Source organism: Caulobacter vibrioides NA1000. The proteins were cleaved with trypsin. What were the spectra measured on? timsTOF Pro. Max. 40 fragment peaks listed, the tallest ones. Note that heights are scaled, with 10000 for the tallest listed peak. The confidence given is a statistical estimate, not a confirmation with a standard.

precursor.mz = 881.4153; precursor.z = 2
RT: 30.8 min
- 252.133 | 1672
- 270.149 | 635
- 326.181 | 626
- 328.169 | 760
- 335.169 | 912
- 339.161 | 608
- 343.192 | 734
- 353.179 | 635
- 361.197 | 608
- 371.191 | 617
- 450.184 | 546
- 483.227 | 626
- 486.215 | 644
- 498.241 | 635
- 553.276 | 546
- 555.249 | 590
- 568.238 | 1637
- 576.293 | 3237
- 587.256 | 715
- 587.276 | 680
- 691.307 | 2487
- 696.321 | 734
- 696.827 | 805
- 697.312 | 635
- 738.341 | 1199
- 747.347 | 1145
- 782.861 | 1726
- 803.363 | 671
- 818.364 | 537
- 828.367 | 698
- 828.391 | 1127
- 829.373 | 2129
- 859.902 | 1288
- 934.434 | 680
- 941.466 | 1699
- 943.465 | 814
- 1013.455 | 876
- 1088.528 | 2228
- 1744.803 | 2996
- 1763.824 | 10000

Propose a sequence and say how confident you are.
TPATSESFIHDGSAWR (confidence 0.99)

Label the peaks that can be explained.
b3-H2O	252.133
b3	270.149
b4-H2O	353.179
y2	361.197
b4	371.191
y5	576.293
b6	587.276
y6	691.307
y12++	696.321
y12++ iso1	696.827
y13-NH3++	738.341
b8-H2O	803.363
y7	828.367
b9	934.434
y8	941.466
y9	1088.528

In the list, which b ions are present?
b3, b4, b6 and b9.

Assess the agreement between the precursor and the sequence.
We calculate m/z 881.4132, so the error is +2.4 ppm.